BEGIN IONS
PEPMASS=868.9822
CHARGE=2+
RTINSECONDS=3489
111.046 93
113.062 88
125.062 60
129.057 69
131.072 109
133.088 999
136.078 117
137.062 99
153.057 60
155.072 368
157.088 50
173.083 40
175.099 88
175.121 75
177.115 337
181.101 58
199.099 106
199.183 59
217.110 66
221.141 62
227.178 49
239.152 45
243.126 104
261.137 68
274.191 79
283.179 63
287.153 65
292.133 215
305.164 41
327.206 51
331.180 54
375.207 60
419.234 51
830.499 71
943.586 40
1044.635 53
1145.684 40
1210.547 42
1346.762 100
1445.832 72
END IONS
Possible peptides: {"YQVSNTTIATAWILR": 0.99}
Chemical formula: C79H125N21O23 | Theoretical neutral mass: 1735.9257 Da | Error: +13.9 ppm | Cleavages seen: 7 of 14 | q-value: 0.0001 | Residues the ladder does not order: Y1-Q2, S4-N5, A9-L14
Peak assignments:
  292.133 b2
  136.078 imm(Y)
  1346.762 y12
  175.121 y1
  1445.832 y13
  830.499 y7
  1044.635 y9
  943.586 y8
  1145.684 y10

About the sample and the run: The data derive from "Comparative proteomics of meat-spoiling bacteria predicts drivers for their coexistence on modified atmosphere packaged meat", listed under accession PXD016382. Sample details: material: bacterial cells; medium: meat simulation medium; time: exponential growth phase. The digestion used trypsin. MS2 spectra: HCD, acquired on Q Exactive HF-X.